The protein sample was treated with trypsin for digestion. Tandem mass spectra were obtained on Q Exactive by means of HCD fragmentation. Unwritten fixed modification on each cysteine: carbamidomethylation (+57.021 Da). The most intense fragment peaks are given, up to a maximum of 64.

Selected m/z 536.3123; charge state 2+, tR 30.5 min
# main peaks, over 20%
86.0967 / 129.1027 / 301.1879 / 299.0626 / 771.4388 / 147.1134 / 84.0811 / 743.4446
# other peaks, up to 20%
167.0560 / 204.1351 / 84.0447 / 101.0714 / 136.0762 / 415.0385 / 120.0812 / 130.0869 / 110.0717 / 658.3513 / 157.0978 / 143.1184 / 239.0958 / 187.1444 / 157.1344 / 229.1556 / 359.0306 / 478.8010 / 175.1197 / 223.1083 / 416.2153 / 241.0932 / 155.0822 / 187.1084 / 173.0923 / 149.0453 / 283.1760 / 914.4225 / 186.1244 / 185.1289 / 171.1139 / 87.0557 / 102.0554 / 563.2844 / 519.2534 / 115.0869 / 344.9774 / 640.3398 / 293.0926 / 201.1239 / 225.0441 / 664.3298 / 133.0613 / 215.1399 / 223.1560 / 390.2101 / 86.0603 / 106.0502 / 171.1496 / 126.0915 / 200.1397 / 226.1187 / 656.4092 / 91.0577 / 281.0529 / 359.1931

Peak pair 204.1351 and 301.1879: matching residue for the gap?
The spacing of 97.0528 matches proline (P), whose residue mass is 97.0528.

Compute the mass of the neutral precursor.
1070.610 Da = 2 × (m/z − 1.00728).

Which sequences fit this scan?
DRVSLSLPGK (99%)

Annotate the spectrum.
86.0967: immonium L/I, 129.1027: y1-H2O, 301.1879: y3, 771.4388: b7, 147.1134: y1, 84.0811: immonium K-NH3, 743.4446: a7, 204.1351: y2, 130.0869: y1-NH3, 658.3513: b6, 478.8010: y9++, 187.1084: y2-NH3, 283.1760: y3-H2O, 186.1244: y2-H2O, 640.3398: b6-H2O

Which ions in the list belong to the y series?
y1, y2, y3 and y9.

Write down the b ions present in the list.
b6 and b7.

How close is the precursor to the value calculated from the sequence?
Computed m/z 536.3115, giving +1.5 ppm error.

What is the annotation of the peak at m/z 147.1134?
m/z 147.1134 is y1: the last residue (K), charge 1+.